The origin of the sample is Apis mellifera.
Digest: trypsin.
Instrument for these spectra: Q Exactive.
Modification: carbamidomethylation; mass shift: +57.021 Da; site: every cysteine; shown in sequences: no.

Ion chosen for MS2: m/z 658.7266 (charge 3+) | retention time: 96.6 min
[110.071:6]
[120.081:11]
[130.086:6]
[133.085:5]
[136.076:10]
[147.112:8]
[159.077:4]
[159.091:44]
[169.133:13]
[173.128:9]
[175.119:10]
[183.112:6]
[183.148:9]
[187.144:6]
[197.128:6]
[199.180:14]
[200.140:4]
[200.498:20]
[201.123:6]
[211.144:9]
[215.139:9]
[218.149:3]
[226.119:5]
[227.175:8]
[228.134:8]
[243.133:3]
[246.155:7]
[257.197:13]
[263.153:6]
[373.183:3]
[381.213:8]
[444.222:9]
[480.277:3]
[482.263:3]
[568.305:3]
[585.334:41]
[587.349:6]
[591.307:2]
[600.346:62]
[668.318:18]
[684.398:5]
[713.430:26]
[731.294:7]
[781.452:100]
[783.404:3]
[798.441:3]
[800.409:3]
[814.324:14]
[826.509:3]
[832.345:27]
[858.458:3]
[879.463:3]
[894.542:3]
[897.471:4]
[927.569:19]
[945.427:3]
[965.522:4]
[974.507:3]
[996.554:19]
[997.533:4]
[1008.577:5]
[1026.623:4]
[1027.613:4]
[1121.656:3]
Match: ILEPTLSVLNLPVPIEAR (confidence 0.99)
PTMs: none
Monoisotopic mass: 1973.1561 Da
Mass error: +0.9 ppm
Matched intensity: 29%
Bond coverage: 9 of 17
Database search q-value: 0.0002
Protein: Sushi, von Willebrand factor type A, EGF and pentraxin domain-containing protein 1 isoform X1 (LOC412825, A0A7M7MM09)
Position in protein: 930-947
Organism: Apis mellifera
Observed mass: 1973.158 Da
Order not fixed by the main ion series: E3-V8, P14-E16
Peak labels:
y1 175.119
a2 199.180
b2 227.175
y2 246.155
y5-NH3 568.305
y5 585.334
y6 684.398
y7 781.452
y8 894.542
y9 1008.577
y10 1121.656